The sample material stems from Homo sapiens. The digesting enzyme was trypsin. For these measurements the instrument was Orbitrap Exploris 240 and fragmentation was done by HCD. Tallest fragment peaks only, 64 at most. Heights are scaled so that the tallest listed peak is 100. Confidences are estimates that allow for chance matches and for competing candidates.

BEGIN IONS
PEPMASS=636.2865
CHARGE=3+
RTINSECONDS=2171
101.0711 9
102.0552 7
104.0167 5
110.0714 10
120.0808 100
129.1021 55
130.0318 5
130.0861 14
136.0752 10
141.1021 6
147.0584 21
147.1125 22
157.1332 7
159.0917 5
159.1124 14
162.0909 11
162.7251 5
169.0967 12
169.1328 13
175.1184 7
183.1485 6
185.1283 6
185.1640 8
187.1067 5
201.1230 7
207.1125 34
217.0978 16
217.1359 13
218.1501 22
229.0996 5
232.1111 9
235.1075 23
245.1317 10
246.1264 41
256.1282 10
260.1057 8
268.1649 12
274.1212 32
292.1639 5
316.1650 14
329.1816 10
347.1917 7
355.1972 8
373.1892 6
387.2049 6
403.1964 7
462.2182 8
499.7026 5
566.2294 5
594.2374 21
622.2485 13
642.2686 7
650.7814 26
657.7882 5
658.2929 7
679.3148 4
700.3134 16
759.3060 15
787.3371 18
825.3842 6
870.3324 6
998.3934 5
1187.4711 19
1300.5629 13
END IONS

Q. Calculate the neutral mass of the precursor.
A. 1905.838 Da, calculated as (m/z − 1.00728) × 3.

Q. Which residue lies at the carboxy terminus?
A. K, lysine.

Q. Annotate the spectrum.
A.
y1: 147.1125
y2: 218.1501
y3: 347.1917
y4: 462.2182
y5: 622.2485
y6: 759.3060
y10: 1187.4711
y10²⁺: 594.2374
y11: 1300.5629
y11²⁺: 650.7814
y12²⁺: 700.3134
y13²⁺: 787.3371
b2: 235.1075
y1-H2O: 129.1021
y1-NH3: 130.0861
y2-NH3: 201.1230
y3-H2O: 329.1816
y7-NH3: 870.3324
y8-NH3: 998.3934
y8-NH3²⁺: 499.7026
y11-NH3²⁺: 642.2686
b2-H2O: 217.0978
b3-H2O: 316.1650
a2: 207.1125
internal SV-CO: 159.1124
internal SV-H2O: 169.0967
internal SV: 187.1067
internal VC[Propionamide]-CO: 246.1264
internal VC[Propionamide]: 274.1212
internal VC[Propionamide]V: 373.1892
internal C[Propionamide]VL: 387.2049
Imm-Q: 101.0711
Imm-E: 102.0552
Imm-H: 110.0714
Imm-F: 120.0808

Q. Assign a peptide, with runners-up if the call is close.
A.
#1 FSVC[Propionamide]VLGDQQHC[Carbamidomethyl]DEAK (fairly confident)